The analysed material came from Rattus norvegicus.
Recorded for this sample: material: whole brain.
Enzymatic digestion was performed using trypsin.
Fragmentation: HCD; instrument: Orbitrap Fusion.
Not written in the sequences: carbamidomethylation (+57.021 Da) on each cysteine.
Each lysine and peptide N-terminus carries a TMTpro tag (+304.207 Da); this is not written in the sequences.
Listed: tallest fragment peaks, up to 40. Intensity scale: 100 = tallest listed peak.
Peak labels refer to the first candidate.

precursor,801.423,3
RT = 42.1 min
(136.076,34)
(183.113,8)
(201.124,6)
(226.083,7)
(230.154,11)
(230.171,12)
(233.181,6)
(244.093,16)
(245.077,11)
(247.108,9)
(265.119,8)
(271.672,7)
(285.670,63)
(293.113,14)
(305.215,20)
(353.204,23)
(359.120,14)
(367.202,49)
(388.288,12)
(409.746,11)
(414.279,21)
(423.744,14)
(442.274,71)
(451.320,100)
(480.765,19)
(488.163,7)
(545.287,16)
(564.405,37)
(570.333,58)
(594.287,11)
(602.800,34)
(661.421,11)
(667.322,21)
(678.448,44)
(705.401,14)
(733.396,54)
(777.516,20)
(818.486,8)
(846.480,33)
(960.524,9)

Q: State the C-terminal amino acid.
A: That is lysine (K).

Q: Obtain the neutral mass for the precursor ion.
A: Computed: 2401.247 Da. Method: (m/z − 1.00728) × 3.

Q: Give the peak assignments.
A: y1+ at 451.320; b1+ at 442.274; b2++ at 285.670; b2+ at 570.333; b3+ at 733.396; b3++ at 367.202; y3+ at 678.448; y2+ at 564.405; b7++ at 602.800; Y immonium at 136.076; b4+ at 846.480; a1+ at 414.279; b8++ at 667.322; y4+ at 777.516; intact tag at 305.215; b5++ at 480.765; NE internal at 244.093; b6++ at 545.287; EY internal at 293.113; a3+ at 705.401; b4++ at 423.744; NED internal at 359.120; y3-NH3+ at 661.421; b7-NH3++ at 594.287; ED internal at 245.077; b5+ at 960.524; a4+ at 818.486; EY-CO internal at 265.119; NEDE internal at 488.163; NE-H2O internal at 226.083

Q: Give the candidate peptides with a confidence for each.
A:
* HQYINEDEYEVNLK (secure)

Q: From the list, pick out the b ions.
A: b1, b2, b3, b4, b5, b6, b7 and b8.

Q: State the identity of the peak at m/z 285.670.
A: Ion: b2++. m/z: 285.670. Corresponds to the first 2 residues (HQ), charge 2+.